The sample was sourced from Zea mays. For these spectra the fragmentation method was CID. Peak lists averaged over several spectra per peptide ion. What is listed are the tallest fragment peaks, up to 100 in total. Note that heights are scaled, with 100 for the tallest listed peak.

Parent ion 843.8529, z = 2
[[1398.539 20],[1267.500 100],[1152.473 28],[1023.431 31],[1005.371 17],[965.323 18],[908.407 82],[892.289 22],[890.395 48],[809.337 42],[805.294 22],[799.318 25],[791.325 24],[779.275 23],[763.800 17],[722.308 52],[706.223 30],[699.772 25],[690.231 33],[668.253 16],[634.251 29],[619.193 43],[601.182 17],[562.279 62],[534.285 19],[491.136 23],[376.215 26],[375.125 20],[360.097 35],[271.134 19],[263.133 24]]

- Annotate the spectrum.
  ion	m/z
y7	779.275
b2	263.133
b3	376.215
b5	562.279
b6	722.308
b7	809.337
b8	908.407
b9	1023.431
b10	1152.473
b11	1267.500
b12	1398.539
y3-H2O	271.134
b7-H2O	791.325
b8-H2O	890.395
a5	534.285
internal DED	360.097
internal DMQ	375.125
internal DEDM	491.136

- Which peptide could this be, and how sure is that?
  VYLGEC(+57.02)SVDEDMQAA
How sure: confident, 99%
Runners-up: -